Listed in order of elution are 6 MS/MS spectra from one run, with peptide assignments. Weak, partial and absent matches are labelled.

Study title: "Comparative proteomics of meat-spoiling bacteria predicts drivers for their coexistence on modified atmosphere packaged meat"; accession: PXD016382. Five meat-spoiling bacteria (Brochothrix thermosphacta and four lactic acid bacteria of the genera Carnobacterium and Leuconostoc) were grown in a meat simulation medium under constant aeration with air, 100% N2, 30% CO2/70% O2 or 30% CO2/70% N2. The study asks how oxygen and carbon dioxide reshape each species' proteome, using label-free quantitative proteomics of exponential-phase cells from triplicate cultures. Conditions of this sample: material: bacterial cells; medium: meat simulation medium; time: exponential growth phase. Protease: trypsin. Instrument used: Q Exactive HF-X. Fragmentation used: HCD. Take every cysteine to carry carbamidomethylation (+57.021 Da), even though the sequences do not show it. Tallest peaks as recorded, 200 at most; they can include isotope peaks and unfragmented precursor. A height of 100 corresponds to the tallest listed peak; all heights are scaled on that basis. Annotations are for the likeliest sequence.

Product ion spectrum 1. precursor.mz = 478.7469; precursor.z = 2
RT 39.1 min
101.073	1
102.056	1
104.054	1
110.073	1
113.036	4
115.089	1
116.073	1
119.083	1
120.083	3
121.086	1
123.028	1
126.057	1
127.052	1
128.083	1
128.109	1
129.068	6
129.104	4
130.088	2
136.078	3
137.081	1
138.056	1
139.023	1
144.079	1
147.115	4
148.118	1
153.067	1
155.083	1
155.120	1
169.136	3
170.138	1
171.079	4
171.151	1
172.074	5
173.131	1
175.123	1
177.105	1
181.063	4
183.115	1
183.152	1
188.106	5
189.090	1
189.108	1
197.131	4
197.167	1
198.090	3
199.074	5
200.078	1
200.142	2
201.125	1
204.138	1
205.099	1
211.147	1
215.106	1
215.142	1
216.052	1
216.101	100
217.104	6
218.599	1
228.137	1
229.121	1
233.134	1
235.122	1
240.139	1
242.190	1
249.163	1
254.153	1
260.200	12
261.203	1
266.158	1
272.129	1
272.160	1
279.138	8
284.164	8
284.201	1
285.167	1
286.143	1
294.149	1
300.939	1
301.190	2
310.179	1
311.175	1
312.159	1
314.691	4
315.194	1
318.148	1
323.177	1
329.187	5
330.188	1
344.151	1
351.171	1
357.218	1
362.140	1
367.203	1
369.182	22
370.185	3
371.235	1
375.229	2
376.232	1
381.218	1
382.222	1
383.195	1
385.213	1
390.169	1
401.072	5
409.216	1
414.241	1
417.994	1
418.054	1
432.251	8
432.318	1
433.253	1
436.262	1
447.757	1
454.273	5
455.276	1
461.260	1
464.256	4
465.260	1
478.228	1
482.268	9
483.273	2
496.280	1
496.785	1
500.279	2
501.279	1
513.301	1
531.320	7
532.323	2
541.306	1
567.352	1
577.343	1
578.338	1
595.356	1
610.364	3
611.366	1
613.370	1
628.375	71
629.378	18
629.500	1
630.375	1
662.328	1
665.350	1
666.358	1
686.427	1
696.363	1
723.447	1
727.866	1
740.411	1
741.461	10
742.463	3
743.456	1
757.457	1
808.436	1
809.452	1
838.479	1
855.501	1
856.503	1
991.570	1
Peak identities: y1 +K (147.115); y2 +Y (310.179); y3 +G (367.203); y4 +P (464.256); y5 +L (577.343); y6 +Y (740.411); y1-NH3 (130.088); b2-H2O (199.074); b3-H2O (362.140); a1 (102.056); a2 (189.090); imm Y (136.078); imm Y 13C (137.081); y1 13C (148.118); b2-H2O 13C (200.078); y4 13C (465.260)
ID: ESYLPGYK
Confidence: very low, 30%
Other candidates: none
Precursor neutral mass: 955.479 Da

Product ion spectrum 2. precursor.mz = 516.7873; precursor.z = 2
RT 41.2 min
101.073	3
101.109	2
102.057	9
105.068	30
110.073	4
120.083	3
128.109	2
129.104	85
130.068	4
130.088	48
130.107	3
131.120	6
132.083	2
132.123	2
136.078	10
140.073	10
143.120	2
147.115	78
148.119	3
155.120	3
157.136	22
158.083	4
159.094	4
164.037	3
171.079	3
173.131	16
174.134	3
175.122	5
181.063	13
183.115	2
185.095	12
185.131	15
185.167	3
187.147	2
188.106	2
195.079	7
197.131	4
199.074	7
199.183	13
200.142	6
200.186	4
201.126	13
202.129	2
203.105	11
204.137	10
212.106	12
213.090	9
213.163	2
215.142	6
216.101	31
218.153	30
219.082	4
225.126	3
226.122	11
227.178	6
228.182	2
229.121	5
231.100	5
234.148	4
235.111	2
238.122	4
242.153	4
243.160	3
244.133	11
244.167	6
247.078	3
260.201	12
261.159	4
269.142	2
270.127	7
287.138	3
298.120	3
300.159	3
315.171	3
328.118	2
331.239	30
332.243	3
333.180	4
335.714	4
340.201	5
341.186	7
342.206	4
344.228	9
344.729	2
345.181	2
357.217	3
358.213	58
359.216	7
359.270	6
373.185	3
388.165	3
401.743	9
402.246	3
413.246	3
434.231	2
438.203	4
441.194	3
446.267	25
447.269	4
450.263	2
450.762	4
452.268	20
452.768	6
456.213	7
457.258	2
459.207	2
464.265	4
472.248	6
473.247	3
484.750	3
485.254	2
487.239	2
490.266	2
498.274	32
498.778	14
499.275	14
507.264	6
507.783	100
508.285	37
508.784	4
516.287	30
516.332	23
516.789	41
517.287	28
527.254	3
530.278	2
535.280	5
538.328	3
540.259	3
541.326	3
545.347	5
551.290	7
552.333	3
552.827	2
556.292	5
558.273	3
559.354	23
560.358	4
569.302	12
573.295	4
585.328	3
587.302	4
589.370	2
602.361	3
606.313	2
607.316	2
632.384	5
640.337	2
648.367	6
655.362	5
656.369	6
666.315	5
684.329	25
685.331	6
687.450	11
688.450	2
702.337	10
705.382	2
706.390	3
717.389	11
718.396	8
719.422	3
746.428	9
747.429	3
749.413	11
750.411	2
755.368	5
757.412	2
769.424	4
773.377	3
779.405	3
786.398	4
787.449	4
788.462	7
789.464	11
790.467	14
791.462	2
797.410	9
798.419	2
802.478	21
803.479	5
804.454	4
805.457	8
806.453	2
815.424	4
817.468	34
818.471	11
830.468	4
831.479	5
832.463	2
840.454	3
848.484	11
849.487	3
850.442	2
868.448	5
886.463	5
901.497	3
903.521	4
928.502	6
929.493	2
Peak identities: y1 +K (147.115); y2 +L (260.201); y3 +V (359.270); y4 +W (545.347); y5 +S (632.384); y6 +N (746.428); y7 +A (817.468); b2 +SQ (216.101); b3 +A (287.138); y1-H2O (129.104); y1-NH3 (130.088); y8-NH3 (928.502); y8-H2O++ (464.265); b2-NH3 (199.074); b8-H2O (868.448); a2 (188.106); parent-H2O++ (507.783); imm Q (101.073); imm K (101.109); imm W (159.094); y1-H2O 13C (130.107); y1 13C (148.119); parent-H2O++ 13C (508.285); parent-H2O++ 13C2 (508.784); y6 13C (747.429); y7 13C (818.471)
ID: SQANSWVLK
Confidence: fairly high, 90%
Other candidates: none
Calculated mass: 1031.5400 Da | Organism: Carnobacterium maltaromaticum | Precursor neutral mass: 1031.560 Da
Likely interfering peptide: AIVTLTAESK (2+), giving b2 (185.131); y2 (234.148); y4 (434.231); y5 (535.280); y6 (648.367); y7 (749.413); y8 (848.484)

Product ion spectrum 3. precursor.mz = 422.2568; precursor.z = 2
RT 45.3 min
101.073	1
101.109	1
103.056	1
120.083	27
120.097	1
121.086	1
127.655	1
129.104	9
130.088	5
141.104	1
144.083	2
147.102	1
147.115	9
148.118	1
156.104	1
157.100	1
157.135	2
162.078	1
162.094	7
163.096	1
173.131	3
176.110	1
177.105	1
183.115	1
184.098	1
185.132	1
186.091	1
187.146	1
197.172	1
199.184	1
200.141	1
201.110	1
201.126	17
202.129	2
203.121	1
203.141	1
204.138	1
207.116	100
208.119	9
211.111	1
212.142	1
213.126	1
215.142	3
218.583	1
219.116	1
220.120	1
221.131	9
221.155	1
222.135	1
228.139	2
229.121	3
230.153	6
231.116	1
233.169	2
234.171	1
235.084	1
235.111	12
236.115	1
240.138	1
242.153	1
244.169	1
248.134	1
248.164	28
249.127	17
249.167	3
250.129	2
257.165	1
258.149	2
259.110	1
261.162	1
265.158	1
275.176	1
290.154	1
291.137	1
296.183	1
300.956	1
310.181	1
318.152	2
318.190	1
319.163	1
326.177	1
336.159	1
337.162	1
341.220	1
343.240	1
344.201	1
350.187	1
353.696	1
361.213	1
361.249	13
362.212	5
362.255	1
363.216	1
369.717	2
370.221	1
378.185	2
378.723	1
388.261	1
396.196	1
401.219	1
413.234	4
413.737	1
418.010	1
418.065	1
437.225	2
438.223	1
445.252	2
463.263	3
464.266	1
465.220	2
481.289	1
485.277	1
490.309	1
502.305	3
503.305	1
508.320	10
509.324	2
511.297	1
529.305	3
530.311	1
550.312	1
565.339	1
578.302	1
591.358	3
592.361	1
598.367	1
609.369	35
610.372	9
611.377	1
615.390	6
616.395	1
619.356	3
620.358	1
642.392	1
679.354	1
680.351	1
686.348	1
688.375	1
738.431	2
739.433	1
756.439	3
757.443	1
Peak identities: y1 +K (147.115); y2 +Q (275.176); y3 +L (388.261); y4 +N (502.305); y5 +L (615.390); b2 +DL (229.121); y1-H2O (129.104); y1-NH3 (130.088); y2-H2O (257.165); y2-NH3 (258.149); y4-NH3 (485.277); y5-NH3 (598.367); b2-H2O (211.111); a2 (201.126); imm Q (101.073); imm K (101.109); y1 13C (148.118); a2 13C (202.129); y4 13C (503.305); y5 13C (616.395)
ID: DLLNLQK
Confidence: medium, 75%
Other candidates: none
Precursor neutral mass: 842.499 Da
Likely interfering peptide: SFTFITK (2+), giving b2 (235.111); y2 (248.164); b3 (336.159); y3 (361.249); y4 (508.320); y5 (609.369); y6 (756.439)

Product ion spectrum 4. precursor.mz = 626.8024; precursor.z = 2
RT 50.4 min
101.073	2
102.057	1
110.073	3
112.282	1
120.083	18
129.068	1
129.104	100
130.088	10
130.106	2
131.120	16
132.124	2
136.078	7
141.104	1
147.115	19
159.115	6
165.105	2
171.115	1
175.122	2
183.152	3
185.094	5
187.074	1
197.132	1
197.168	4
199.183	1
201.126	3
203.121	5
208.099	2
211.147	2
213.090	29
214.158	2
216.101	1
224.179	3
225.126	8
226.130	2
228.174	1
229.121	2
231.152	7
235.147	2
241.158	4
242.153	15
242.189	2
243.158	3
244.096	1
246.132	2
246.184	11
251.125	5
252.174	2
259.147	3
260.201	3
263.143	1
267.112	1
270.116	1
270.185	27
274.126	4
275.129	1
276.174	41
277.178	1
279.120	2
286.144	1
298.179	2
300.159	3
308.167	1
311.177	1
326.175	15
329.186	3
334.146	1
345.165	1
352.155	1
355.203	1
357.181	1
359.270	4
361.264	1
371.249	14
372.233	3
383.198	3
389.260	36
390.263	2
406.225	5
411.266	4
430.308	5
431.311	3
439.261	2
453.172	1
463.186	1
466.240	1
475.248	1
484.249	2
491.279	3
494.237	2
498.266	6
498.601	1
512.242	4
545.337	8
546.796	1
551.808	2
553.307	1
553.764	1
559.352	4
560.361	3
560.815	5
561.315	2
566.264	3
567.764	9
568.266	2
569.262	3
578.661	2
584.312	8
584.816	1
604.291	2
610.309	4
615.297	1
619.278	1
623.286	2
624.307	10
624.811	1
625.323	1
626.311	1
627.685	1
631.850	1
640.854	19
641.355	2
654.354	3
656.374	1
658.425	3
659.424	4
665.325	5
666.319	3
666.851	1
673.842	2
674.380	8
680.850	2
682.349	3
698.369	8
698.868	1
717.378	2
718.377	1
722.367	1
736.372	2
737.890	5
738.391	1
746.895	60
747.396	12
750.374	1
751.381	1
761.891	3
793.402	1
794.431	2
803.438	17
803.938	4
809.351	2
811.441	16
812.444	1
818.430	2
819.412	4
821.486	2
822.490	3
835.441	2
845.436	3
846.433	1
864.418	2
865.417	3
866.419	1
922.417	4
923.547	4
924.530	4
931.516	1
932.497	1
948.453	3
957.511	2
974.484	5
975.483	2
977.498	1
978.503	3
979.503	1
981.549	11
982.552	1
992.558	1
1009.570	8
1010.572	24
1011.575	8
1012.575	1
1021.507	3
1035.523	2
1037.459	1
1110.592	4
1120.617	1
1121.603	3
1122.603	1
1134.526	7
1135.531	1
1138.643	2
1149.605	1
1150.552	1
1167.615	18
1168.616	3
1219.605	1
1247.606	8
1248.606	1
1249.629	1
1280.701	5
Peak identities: y1 +R (175.122); y3 +NW (475.248); y4 +E (604.291); y5 +L (717.378); y6 +Q (845.436); y7 +E (974.484); b2 +FM (279.120); a2 (251.125); imm Q (101.073); imm E (102.057); imm F (120.083); y5 13C (718.377); y6 13C (846.433); y7 13C (975.483)
ID: FMEQLENWR
Confidence: medium, 65%
Other candidates: none
Precursor neutral mass: 1251.590 Da
Likely interfering peptide: FKLPDIGEGIHEGEIVK (3+), giving y1 (147.115); y2 (246.184); b2 (276.174); y3 (359.270); b3 (389.260); y5 (545.337); y6 (674.380); y7 (811.441); y8 (924.530); b9 (957.511); y9 (981.549); y10 (1110.592); y11 (1167.615); y12 (1280.701)

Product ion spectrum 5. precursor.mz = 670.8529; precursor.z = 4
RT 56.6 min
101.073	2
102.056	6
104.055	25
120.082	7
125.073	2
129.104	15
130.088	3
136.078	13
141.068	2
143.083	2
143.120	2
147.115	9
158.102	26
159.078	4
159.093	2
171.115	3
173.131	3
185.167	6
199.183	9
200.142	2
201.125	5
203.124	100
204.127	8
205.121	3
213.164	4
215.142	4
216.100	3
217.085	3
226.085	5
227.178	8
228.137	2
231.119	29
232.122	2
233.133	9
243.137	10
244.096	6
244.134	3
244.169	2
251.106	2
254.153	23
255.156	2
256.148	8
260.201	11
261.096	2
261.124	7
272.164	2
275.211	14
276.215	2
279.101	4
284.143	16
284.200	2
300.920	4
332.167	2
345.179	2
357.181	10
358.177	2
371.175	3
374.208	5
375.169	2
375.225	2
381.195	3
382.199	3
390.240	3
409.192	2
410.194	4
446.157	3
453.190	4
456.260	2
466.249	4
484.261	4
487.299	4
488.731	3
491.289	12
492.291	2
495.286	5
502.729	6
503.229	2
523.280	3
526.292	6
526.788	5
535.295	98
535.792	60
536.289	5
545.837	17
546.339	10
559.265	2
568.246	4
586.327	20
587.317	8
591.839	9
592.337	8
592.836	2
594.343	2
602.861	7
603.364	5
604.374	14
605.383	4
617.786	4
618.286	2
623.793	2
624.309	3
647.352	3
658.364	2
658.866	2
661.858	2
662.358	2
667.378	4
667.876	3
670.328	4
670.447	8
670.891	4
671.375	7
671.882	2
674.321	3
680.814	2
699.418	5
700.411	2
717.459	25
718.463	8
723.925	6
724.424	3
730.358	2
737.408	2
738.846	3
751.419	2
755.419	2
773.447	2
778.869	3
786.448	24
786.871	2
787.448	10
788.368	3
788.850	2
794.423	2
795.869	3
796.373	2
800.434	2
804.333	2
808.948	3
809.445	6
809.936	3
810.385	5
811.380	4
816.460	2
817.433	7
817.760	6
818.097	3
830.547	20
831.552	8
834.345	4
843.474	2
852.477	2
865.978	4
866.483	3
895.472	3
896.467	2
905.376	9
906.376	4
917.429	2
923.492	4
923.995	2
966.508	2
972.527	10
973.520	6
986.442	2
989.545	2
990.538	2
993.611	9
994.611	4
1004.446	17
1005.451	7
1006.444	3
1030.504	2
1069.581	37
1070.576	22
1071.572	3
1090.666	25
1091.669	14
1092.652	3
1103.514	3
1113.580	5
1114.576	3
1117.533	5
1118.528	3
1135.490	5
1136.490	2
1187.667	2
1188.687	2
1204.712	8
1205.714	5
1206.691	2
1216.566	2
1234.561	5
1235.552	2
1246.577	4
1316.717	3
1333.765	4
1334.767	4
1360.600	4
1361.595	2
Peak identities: none made
ID: no peptide assigned
Precursor neutral mass: 2679.382 Da

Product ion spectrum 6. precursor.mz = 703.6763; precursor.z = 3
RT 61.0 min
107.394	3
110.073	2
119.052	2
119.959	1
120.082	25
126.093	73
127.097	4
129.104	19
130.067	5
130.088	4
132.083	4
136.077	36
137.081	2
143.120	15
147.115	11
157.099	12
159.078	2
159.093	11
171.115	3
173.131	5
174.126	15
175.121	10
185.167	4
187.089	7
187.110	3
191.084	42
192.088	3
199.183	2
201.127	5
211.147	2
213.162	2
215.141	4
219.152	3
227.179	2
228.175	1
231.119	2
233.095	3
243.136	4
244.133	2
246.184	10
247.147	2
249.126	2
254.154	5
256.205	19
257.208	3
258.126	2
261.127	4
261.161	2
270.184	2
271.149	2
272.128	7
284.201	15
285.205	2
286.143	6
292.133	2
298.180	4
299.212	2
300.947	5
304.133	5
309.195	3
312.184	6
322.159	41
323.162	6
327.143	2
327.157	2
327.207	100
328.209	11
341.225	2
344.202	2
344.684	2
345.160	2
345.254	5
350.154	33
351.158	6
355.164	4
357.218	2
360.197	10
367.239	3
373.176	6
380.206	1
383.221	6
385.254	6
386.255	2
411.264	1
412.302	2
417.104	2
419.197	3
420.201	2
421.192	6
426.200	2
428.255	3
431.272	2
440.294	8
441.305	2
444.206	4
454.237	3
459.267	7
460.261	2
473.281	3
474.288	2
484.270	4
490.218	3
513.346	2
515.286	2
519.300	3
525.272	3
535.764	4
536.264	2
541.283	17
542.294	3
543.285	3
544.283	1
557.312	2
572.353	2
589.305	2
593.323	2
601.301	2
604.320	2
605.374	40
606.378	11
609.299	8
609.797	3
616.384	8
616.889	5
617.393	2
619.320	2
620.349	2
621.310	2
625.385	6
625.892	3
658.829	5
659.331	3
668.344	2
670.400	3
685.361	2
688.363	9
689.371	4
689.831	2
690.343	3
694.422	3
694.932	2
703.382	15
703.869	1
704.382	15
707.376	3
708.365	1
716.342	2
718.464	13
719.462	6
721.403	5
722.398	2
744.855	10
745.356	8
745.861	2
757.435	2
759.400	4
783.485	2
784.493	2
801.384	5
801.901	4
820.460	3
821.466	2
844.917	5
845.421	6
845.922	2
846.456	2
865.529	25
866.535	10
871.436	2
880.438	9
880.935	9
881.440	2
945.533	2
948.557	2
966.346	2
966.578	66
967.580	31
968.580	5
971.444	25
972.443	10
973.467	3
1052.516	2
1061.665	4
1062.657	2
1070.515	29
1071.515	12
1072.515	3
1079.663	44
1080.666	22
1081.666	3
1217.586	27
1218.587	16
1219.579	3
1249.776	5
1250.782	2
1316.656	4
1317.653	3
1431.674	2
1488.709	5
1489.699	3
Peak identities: none made
ID: unknown
Precursor neutral mass: 2108.007 Da